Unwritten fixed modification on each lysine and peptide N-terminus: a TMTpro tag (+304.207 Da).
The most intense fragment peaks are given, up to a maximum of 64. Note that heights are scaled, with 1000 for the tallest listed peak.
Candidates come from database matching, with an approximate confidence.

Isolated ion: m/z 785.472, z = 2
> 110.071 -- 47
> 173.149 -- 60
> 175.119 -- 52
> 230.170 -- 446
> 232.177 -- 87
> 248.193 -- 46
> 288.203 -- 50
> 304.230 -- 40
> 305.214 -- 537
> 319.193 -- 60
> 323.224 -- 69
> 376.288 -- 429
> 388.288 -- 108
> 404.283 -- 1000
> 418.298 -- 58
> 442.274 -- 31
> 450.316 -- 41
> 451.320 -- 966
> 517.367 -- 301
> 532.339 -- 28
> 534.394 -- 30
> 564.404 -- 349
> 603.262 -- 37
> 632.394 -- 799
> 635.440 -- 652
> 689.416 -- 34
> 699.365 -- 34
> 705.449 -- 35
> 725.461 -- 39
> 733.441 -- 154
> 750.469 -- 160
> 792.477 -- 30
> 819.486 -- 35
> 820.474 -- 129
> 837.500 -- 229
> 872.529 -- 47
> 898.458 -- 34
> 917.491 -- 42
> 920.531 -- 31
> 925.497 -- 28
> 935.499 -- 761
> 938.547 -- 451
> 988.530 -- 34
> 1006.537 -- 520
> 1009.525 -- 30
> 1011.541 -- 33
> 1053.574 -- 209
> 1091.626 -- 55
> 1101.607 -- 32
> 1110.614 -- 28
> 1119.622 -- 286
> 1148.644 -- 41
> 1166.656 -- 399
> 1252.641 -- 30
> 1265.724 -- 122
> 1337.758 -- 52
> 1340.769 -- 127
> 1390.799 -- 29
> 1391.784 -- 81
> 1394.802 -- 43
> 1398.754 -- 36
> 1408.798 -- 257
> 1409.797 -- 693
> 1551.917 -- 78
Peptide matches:
- VLDTSDALK | 99%
Modifications: only the fixed ones
Elemental formula: C57[13C]14H122N12[15N]4O22
Calculated mass: 1568.9271 Da
Bond coverage: 8 of 8
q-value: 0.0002
Protein: Dual E2 ubiquitin-conjugating enzyme/E3 ubiquitin-protein ligase BIRC6 (Birc6, O88738)
Protein positions: 3111-3119
Taxon: Mus musculus
Ion assignments: intact tag (305.214), a1+ (376.288), b1+ (404.283), y1+ (451.320), b2+ (517.367), y2+ (564.404), b3+ (632.394), y3+ (635.440), a4+ (705.449), b4+ (733.441), y4+ (750.469), a5+ (792.477), y5-H2O+ (819.486), b5+ (820.474), y5+ (837.500), b6-H2O+ (917.491), y6-H2O+ (920.531), b6+ (935.499), y6+ (938.547), b7-H2O+ (988.530), b7+ (1006.537), y7+ (1053.574), a8+ (1091.626), b8-H2O+ (1101.607), b8+ (1119.622), y8-H2O+ (1148.644), y8+ (1166.656)

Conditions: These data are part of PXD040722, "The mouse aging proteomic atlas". The sample material stems from Mus musculus. Recorded for this sample: strain: C57BL/6J; genotype: wild type; mixed in run: ages 6, 15, 24 and 30 months. The proteins had been digested by trypsin. MS/MS acquired on Orbitrap Fusion Lumos.